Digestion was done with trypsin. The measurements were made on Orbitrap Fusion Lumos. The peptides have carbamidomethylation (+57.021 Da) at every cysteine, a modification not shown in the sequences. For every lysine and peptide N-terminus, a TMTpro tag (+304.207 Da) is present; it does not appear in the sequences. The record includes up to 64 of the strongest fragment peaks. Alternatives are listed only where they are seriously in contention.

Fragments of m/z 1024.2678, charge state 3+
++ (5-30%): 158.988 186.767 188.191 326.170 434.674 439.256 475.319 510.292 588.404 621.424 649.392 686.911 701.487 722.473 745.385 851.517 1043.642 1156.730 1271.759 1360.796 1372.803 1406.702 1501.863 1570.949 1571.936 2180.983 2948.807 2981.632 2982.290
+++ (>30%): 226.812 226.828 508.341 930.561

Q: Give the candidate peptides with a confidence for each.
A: AVLLGGDILDTQPLPVELAETLGK
Confidence: 99%

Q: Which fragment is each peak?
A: 326.17: int(PVE), 439.26: int(LPVE), 475.32: b2, 508.34: y2, 510.29: int(PVELA), 588.40: b3, 621.42: y3, 649.39: int(PLPVEL), 701.49: b4, 722.47: y4, 851.52: y5, 930.56: b7, 1043.64: b8, 1156.73: b9, 1271.76: b10, 1360.80: y10, 1372.80: b11, 1570.95: y12

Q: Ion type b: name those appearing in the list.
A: b2, b3, b4, b7, b8, b9, b10 and b11.

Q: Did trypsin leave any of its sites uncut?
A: None.